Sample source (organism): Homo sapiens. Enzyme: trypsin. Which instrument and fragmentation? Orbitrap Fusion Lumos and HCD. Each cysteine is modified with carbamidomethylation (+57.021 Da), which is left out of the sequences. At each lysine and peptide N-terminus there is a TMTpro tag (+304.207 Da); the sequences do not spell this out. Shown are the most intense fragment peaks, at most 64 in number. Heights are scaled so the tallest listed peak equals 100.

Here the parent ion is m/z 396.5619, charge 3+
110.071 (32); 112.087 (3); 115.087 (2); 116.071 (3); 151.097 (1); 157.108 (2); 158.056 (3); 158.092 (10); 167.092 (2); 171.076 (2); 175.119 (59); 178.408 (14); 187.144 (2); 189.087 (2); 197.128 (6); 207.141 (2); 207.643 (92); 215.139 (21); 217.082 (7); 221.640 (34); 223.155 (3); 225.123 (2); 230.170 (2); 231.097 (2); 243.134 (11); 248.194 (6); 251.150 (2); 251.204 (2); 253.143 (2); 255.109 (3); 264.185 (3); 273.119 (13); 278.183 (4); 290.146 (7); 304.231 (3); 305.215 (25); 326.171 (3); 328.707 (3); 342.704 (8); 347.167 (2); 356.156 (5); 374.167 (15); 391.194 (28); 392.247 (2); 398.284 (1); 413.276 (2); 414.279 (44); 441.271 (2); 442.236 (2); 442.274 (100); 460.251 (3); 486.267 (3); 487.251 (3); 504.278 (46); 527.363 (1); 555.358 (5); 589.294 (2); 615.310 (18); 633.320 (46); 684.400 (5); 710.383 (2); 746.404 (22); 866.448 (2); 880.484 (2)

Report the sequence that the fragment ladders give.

The neutral mass calculated from the precursor m/z 396.5619 and charge 3+ is 1186.664 Da.

The y series goes from the C-terminus, and its starting value is water plus a proton (19.018):
y1 175.119: +156.101 = R
y2 290.146: +115.027 = D
y3 391.194: +101.048 = T
y4 504.278: +113.084 = L/I
y5 633.320: +129.042 = E
y6 746.404: +113.084 = L/I
Subtract the last y ion from the whole peptide (MH+): 441.27 = H with the terminal +304.21

For the b series, read from the N-terminus and start from a proton (1.007):
b1 442.274: +441.267 = H with the terminal +304.21
b2 555.358: +113.084 = L/I
b3 684.400: +129.042 = E

The sequence assigned to this spectrum is HLEITDR, and its computed mass is 1186.663 Da. The ladders do not distinguish L from I.

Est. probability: 99%
Labelled peaks:
- immonium H, 110.071
- immonium R-NH3, 112.087
- y1-H2O, 157.108
- y1-NH3, 158.092
- y1, 175.119
- internal-IT-CO, 187.144
- internal-TD-CO, 189.087
- internal-IT-H2O, 197.128
- internal-IT, 215.139
- internal-TD, 217.082
- b1^2, 221.640
- internal-LE-H2O, 225.123
- internal-LE, 243.134
- y2-NH3, 273.119
- b2^2, 278.183
- y2, 290.146
- whole tag, 305.215
- b3^2, 342.704
- y3-NH3, 374.167
- y3, 391.194
- a1, 414.279
- b1, 442.274
- y4-H2O, 486.267
- y4-NH3, 487.251
- y4, 504.278
- a2, 527.363
- b2, 555.358
- y5-H2O, 615.310
- y5, 633.320
- b3, 684.400
- y6, 746.404